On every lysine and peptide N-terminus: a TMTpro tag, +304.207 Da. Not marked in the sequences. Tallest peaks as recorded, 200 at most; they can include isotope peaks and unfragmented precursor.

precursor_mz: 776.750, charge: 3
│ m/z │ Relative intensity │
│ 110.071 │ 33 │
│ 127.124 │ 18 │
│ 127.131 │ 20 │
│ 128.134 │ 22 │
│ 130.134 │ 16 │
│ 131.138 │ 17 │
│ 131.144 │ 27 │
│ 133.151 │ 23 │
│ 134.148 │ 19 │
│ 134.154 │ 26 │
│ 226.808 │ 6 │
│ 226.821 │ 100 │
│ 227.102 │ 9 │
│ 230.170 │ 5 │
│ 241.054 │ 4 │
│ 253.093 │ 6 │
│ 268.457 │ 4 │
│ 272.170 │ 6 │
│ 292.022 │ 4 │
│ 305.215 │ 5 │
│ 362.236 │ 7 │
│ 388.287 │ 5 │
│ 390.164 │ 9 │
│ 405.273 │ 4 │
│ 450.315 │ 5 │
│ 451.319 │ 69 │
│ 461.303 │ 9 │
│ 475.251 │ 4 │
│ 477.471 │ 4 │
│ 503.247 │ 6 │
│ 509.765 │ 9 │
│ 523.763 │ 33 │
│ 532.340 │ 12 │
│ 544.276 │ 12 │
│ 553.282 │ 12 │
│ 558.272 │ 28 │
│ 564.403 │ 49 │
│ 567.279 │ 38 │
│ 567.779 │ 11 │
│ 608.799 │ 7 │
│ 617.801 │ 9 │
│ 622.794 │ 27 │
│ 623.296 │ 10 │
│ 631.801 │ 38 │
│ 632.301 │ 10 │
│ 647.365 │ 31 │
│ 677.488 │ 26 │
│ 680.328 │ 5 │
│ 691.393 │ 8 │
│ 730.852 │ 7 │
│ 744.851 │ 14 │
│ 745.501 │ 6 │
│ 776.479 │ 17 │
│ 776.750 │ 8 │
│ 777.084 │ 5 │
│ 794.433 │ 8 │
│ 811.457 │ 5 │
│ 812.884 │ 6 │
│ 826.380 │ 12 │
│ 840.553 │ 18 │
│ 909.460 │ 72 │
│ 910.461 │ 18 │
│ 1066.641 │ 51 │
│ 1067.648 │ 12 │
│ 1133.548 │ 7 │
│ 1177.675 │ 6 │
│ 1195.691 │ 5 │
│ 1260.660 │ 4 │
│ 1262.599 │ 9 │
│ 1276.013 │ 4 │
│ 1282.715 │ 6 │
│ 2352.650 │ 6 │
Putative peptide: GVADFDHSEPEYLIK [very high]
Mods: only the fixed ones; Formula: C94[13C]14H164N20[15N]4O32; Calculated mass: 2327.2295 Da; Explained intensity: 78%; Cleavages seen: 14 of 14; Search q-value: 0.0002; Protein's organism: Bdellovibrio bacteriovorus; Order not shown by the fragments: none
Ion assignments: y1 (451.319) | y2 (564.403) | y3 (677.488) | y4 (840.553) | y6 (1066.641) | y7 (1195.691) | y8 (1282.715) | b1 (362.236) | b2 (461.303) | b3 (532.340) | b4 (647.365) | b5 (794.433) | b6 (909.460) | b7^2 (523.763) | b8 (1133.548) | b8^2 (567.279) | b9 (1262.599) | b9^2 (631.801) | b10^2 (680.328) | b11^2 (744.851) | b12^2 (826.380) | y7-H2O (1177.675) | b8-H2O^2 (558.272) | b9-H2O^2 (622.794) | precursor^3 (776.750) | internal EP (227.102) | internal DH (253.093) | internal PEY (390.164) | internal PEYL (503.247) | imm. H (110.071) | intact tag (305.215) | reporter (127.124) | reporter (127.131) | reporter (128.134) | reporter (130.134) | reporter (131.138) | reporter (131.144) | reporter (133.151) | reporter (134.148) | reporter (134.154) | b8^2 isotope (567.779) | b9-H2O^2 isotope (623.296) | b9^2 isotope (632.301) | precursor^3 isotope (777.084) | b6 isotope (910.461) | y6 isotope (1067.648)

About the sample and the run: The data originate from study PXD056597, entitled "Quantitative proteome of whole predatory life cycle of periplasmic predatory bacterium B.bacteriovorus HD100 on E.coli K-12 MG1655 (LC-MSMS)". Taxonomy: Bdellovibrio bacteriovorus HD100. Conditions of this sample: strain: HD100 and K-12 MG1655; material: cell pellet; genotype: wild type; medium: Ca/HEPES buffer. Proteins were subjected to digestion with trypsin. The spectra were recorded on Orbitrap Fusion Lumos.